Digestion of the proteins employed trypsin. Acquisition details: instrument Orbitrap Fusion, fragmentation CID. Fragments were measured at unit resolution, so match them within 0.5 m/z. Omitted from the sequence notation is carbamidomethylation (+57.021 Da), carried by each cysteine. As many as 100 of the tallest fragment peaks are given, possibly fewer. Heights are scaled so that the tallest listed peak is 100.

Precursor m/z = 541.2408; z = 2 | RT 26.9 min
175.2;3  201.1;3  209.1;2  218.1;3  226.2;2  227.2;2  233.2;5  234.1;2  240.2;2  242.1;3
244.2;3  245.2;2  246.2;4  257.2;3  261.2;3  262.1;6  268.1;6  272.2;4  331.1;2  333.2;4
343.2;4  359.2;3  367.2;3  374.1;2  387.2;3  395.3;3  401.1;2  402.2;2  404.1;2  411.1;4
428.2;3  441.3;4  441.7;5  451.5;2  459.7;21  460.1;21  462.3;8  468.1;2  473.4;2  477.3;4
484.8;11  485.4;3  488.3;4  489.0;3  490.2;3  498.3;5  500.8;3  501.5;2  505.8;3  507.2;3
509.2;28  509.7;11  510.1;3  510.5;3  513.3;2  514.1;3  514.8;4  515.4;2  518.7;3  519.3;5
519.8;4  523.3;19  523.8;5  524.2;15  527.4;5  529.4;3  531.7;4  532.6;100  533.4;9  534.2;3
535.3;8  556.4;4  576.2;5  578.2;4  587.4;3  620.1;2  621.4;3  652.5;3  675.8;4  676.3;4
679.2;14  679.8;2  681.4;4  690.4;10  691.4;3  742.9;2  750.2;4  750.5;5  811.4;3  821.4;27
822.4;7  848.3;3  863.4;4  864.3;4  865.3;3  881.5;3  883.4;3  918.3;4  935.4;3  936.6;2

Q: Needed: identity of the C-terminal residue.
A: K, lysine.

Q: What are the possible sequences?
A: YPMNNPM(+15.99)AK (99%)

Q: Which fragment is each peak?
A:
532.6  prec-H2O++
821.4  y7
460.1  y8++
690.4  y6
462.3  y4
822.4  y7 isotope
233.2  a2
576.2  y5
488.3  b4-H2O
261.2  b2
691.4  y6 isotope
935.4  b8
936.6  b8 isotope

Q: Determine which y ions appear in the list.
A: y4, y5, y6, y7 and y8.

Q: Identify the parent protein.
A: glutathione transferase (AB1Y20_009985, A0AB34K642), residues 217 to 225.

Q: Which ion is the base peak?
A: You are looking at prec-H2O++ at m/z 532.6, which corresponds to the whole peptide after loss of water.

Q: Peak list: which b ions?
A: b2 and b8.